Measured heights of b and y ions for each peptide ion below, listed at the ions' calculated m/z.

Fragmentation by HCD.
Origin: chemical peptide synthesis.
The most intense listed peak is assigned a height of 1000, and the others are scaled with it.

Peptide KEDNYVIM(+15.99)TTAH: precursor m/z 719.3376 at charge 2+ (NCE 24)
[156.077, 1000] [y(1)]
[227.114, 282] [y(2)]
[258.145, 57] [b(2)]
[328.162, 97] [y(3)]
[373.172, 200] [b(3)]
[429.209, 141] [y(4)]
[431.719, 16] [b(7)^2]
[487.215, 59] [b(4)]
[505.237, 30] [b(8)^2]
[576.245, 240] [y(5)]
[650.278, 106] [b(5)]
[689.329, 396] [y(6)]
[749.346, 210] [b(6)]
[788.397, 252] [y(7)]
[862.430, 178] [b(7)]
[951.460, 98] [y(8)]
[1009.466, 61] [b(8)]
[1065.503, 126] [y(9)]
[1110.514, 38] [b(9)]
[1180.530, 151] [y(10)]
[1211.561, 81] [b(10)]
[1282.598, 259] [b(11)]
[1309.573, 110] [y(11)]

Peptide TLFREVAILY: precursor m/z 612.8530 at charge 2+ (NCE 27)
[182.081, 204] [y(1)]
[215.139, 18] [b(2)]
[295.165, 282] [y(2)]
[373.713, 10] [b(6)^2]
[408.249, 5] [y(3)]
[409.232, 72] [b(7)^2]
[465.774, 49] [b(8)^2]
[479.286, 3] [y(4)]
[518.309, 6] [b(4)]
[522.316, 10] [b(9)^2]
[647.351, 8] [b(5)]
[746.420, 46] [b(6)]
[817.457, 348] [b(7)]
[863.499, 5] [y(7)]
[930.541, 1000] [b(8)]
[1010.567, 43] [y(8)]
[1043.625, 279] [b(9)]

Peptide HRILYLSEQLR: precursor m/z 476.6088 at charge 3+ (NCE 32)
[147.587, 56] [b(2)^2]
[175.119, 746] [y(1)]
[204.129, 58] [b(3)^2]
[260.671, 229] [b(4)^2]
[288.203, 212] [y(2)]
[342.203, 342] [b(5)^2]
[398.745, 66] [b(6)^2]
[416.262, 224] [y(3)]
[442.261, 80] [b(7)^2]
[520.335, 363] [b(4)]
[545.304, 221] [y(4)]
[632.336, 1000] [y(5)]
[683.399, 543] [b(5)]
[745.420, 306] [y(6)]
[796.483, 75] [b(6)]
[908.484, 76] [y(7)]

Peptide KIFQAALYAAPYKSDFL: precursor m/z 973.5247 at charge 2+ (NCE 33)
[132.102, 58] [y(1)]
[242.186, 451] [b(2)]
[279.170, 115] [y(2)]
[468.271, 37] [b(8)^2]
[503.790, 52] [b(9)^2]
[517.313, 92] [b(4)]
[539.308, 43] [b(10)^2]
[588.350, 122] [b(5)]
[609.324, 492] [y(5)]
[659.388, 244] [b(6)]
[772.472, 274] [b(7)]
[776.930, 56] [b(14)^2]
[779.401, 41] [y(14)^2]
[834.443, 199] [b(15)^2]
[852.935, 40] [y(15)^2]
[869.440, 1000] [y(7)]
[935.535, 189] [b(8)]
[940.477, 370] [y(8)]
[1006.572, 191] [b(9)]
[1011.515, 131] [y(9)]
[1077.609, 427] [b(10)]
[1174.578, 158] [y(10)]
[1287.662, 89] [y(11)]
[1337.725, 57] [b(12)]
[1358.699, 60] [y(12)]
[1429.736, 51] [y(13)]
[1557.795, 59] [y(14)]

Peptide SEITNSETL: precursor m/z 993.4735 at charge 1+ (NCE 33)
[217.082, 1000] [b(2)]
[233.150, 223] [y(2)]
[330.166, 344] [b(3)]
[431.214, 472] [b(4)]

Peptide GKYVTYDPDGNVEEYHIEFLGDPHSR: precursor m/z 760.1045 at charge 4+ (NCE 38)
[175.119, 80] [y(1)]
[186.124, 134] [b(2)]
[200.109, 35] [y(3)^2]
[248.635, 80] [y(4)^2]
[262.151, 66] [y(2)]
[349.187, 103] [b(3)]
[399.210, 74] [y(3)]
[448.255, 69] [b(4)]
[496.263, 1000] [y(4)]
[549.303, 21] [b(5)]
[611.290, 14] [y(5)]
[654.328, 19] [y(11)^2]
[668.311, 67] [y(6)]
[712.366, 16] [b(6)]
[781.395, 36] [y(7)]
[800.381, 4] [y(13)^2]
[827.393, 46] [b(7)]
[864.902, 5] [y(14)^2]
[914.437, 8] [y(15)^2]
[928.464, 58] [y(8)]
[1039.473, 13] [b(9)]
[1057.506, 101] [y(9)]
[1170.590, 56] [y(10)]
[1210.537, 7] [b(11)]
[1307.649, 23] [y(11)]
[1470.712, 11] [y(12)]

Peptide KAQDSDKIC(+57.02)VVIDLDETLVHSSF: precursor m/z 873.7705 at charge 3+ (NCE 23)
[110.071, 103] [H immonium]
[166.086, 329] [y(1)]
[253.118, 141] [y(2)]
[340.150, 65] [y(3)]
[443.225, 71] [b(4)]
[477.209, 576] [y(4)]
[523.750, 145] [b(9)^2]
[573.285, 580] [b(10)^2]
[576.278, 161] [y(5)]
[622.819, 1000] [b(11)^2]
[645.284, 110] [b(6)]
[679.361, 625] [b(12)^2]
[689.362, 170] [y(6)]
[736.874, 805] [b(13)^2]
[737.875, 80] [y(13)^2]
[790.409, 284] [y(7)]
[793.416, 422] [b(14)^2]
[850.930, 351] [b(15)^2]
[915.451, 234] [b(16)^2]
[919.452, 227] [y(8)]
[965.975, 255] [b(17)^2]
[1022.517, 211] [b(18)^2]
[1034.479, 395] [y(9)]
[1072.051, 437] [b(19)^2]
[1147.563, 262] [y(10)]
[1262.590, 230] [y(11)]
[1375.674, 208] [y(12)]

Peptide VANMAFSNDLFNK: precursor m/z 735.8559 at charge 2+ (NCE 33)
[147.113, 110] [y(1)]
[171.113, 380] [b(2)]
[261.156, 365] [y(2)]
[285.156, 1000] [b(3)]
[408.224, 406] [y(3)]
[416.196, 123] [b(4)]
[487.233, 90] [b(5)]
[492.743, 9] [y(8)^2]
[521.308, 218] [y(4)]
[634.302, 21] [b(6)]
[636.335, 133] [y(5)]
[750.378, 174] [y(6)]
[837.410, 593] [y(7)]
[950.404, 20] [b(9)]
[984.479, 928] [y(8)]
[1055.516, 801] [y(9)]
[1186.556, 183] [y(10)]
[1300.599, 115] [y(11)]
[1371.636, 61] [y(12)]